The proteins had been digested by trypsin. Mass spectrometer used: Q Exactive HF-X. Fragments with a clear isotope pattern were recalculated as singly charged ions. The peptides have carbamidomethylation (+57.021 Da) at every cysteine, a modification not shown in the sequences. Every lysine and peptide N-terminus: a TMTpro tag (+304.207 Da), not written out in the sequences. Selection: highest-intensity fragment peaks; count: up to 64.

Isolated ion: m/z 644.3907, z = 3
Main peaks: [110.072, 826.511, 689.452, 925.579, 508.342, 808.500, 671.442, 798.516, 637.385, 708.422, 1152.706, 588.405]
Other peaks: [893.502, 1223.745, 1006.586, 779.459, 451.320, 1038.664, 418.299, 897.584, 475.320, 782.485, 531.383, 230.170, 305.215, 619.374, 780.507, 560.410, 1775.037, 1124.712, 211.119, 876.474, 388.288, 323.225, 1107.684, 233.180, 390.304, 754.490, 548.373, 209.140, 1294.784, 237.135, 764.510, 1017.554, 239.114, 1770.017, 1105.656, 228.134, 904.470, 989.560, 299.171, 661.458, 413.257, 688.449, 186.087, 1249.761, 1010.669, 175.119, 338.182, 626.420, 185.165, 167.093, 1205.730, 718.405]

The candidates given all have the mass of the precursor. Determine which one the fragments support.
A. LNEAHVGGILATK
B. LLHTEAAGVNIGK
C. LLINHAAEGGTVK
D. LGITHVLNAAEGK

LGITHVLNAAEGK, candidate D.

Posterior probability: 0.99
Fragment annotation:
- y1, 451.320
- y2, 508.342
- y3, 637.385
- y4, 708.422
- y5, 779.459
- y6, 893.502
- y7, 1006.586
- y8, 1105.656
- b1, 418.299
- b2, 475.320
- b3, 588.405
- b4, 689.452
- b5, 826.511
- b6, 925.579
- b7, 1038.664
- b8, 1152.706
- b9, 1223.745
- b10, 1294.784
- y3-H2O, 619.374
- y6-NH3, 876.474
- y7-NH3, 989.560
- b4-H2O, 671.442
- b5-H2O, 808.500
- b9-H2O, 1205.730
- a1, 390.304
- a3, 560.410
- a4, 661.458
- a5, 798.516
- a6, 897.584
- a7, 1010.669
- a8, 1124.712
- int. NA, 186.087
- int. HV-CO, 209.140
- int. TH-CO, 211.119
- int. LN, 228.134
- int. HV, 237.135
- int. TH, 239.114
- int. LNA, 299.171
- int. THV, 338.182
- immonium H, 110.072
- whole tag, 305.215